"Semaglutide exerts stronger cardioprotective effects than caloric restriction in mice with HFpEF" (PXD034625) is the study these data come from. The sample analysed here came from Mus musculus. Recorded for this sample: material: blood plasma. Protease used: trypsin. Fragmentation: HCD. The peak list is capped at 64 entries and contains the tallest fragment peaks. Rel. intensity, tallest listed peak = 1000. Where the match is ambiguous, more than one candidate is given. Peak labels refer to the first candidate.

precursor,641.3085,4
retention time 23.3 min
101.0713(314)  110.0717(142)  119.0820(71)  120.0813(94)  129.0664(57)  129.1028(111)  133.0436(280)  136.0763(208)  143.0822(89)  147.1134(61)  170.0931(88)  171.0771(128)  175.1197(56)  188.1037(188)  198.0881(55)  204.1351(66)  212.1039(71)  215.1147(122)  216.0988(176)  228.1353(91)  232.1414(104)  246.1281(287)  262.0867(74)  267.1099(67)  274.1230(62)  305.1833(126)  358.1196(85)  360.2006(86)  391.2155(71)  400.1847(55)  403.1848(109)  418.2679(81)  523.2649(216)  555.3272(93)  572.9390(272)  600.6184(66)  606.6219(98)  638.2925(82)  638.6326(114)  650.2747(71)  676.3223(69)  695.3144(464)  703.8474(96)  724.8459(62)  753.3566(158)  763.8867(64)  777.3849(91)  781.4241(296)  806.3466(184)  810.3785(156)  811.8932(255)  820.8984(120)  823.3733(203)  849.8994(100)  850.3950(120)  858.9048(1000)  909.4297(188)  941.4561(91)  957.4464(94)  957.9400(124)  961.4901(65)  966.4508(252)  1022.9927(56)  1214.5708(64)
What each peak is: y1 at 175.1197 | y2 at 232.1414 | y3 at 360.2006 | y4 at 523.2649 | y5 at 638.2925 | y6 at 695.3144 | y7 at 823.3733 | b9 at 961.4901 | b13++ at 703.8474 | b14++ at 777.3849 | b15++ at 820.8984 | y2-NH3 at 215.1147 | y7-NH3 at 806.3466 | y7-H2O++ at 403.1848 | b2-H2O at 171.0771 | b4-H2O at 400.1847 | b15-H2O++ at 811.8932 | Q immonium at 101.0713 | H immonium at 110.0717 | F immonium at 120.0813 | Y immonium at 136.0763
Sequence: STQTVAVHHPQYGFSVQGDYQGR (near certain)
Mods: none
Formula: C112H164N34O36
Precursor error: +0.1 ppm
Intensity explained: 35%
Bonds covered: 11 of 22
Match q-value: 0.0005
Protein: Nectin-3 (Nectin3, Q9JLB9)
Protein positions: 98-120
Taxon: Mus musculus
Measured neutral mass: 2561.205 Da
Residues whose order the peaks leave open: S1-H9, P10-G13